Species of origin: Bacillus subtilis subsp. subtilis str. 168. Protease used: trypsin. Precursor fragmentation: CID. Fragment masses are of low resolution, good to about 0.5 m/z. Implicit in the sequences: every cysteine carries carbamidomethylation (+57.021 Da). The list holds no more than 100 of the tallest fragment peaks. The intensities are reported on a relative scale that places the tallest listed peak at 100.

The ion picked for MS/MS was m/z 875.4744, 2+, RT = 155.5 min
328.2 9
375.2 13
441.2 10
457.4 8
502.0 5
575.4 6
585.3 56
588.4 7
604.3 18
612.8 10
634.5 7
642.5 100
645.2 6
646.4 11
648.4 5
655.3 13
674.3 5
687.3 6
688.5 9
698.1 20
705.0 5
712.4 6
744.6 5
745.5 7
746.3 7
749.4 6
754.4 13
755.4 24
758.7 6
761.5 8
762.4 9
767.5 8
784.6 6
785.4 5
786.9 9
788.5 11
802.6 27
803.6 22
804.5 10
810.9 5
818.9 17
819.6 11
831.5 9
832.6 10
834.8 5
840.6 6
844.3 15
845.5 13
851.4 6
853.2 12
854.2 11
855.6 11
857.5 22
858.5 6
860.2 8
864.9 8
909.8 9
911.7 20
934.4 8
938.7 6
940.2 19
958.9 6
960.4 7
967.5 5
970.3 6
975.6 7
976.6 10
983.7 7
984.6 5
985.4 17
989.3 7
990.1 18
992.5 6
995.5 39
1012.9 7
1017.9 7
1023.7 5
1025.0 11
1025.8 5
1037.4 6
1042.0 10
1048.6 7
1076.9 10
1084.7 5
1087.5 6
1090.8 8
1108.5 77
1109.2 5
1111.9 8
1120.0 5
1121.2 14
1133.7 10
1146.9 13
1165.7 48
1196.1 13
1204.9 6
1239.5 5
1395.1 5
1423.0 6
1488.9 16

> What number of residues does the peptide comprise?
Number of residues: 15.

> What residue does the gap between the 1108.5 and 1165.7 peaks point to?
The gap equals 57.2 and corresponds to glycine (G), which has a residue mass of 57.0.

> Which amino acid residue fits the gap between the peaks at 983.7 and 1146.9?
Taking the difference yields 163.2, in agreement with tyrosine (Y), residue mass 163.1.

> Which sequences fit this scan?
(+43.01)-ANVLYYDIIGPLIDK
Estimated probability: 90%

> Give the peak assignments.
642.5: y6, 1108.5: b9, 585.3: y5, 1165.7: b10, 995.5: b8, 755.4: y7, 604.3: b5, 1488.9: b13, 655.3: y11 2+, 1146.9: y10, 375.2: y3, 441.2: b4, 328.2: b3, 767.5: b6, 761.5: y13 2+, 983.7: y9, 749.4: b6-H2O, 1423.0: y12, 984.6: y9 M+1, 967.5: a8

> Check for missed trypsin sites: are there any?
Zero.

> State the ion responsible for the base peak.
Ion y6 is the peak at m/z 642.5: the last 6 residues (GPLIDK), charge 1+.

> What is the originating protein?
Putative pyruvate, phosphate dikinase regulatory protein (yqfL, P54470), residues 83 to 97.

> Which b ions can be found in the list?
b3, b4, b5, b6, b8, b9, b10 and b13.